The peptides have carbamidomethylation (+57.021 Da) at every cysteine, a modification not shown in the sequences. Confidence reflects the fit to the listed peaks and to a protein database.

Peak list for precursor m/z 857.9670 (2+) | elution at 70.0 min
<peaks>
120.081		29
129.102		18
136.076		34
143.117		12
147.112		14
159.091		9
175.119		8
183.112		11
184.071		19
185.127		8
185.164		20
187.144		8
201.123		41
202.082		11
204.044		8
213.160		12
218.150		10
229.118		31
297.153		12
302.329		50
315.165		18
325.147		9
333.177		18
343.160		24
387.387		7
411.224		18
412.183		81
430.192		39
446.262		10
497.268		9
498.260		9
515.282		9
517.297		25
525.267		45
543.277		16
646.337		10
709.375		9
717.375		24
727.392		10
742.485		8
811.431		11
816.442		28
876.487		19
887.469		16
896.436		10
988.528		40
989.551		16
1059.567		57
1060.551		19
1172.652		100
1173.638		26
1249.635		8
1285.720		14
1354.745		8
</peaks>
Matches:
* DLNSIIATAVAEALDAK, 99%
Elemental formula: C74H127N19O27
Precursor mass error: +2.7 ppm
Matched intensity: 67%
Backbone bonds with an ion: 15 of 16
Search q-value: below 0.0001
From protein: Kinesin motor domain protein/ Kinesin-9 (QR46_3414, A0A132NRJ2)
Residues: 377-393
Residues the ladder does not order: D1-L2
Fragment assignments:
129.10 y1-H2O
147.11 y1
184.07 int NS-H2O
185.13 int IA
201.12 a2
202.08 int NS
218.15 y2
229.12 b2
315.17 a3
325.15 b3-H2O
333.18 y3
343.16 b3
412.18 b4-H2O
430.19 b4
446.26 y4
515.28 a5
517.30 y5
525.27 b5-H2O
543.28 b5
646.34 y6
709.38 b7-H2O
717.38 y7
727.39 b7
816.44 y8
887.47 y9
988.53 y10
1059.57 y11
1172.65 y12
1285.72 y13
1354.75 y14-H2O

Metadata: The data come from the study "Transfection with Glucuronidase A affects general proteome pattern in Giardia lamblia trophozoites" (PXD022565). Organism(s): Giardia duodenalis assemblage B. Experimental condition: strain: WBC6; material: trophozoites; genotype: wild type (untransfected); medium: modified TYI-S-33. The protease here was trypsin. The spectra come from Q Exactive HF, and fragmentation was by HCD.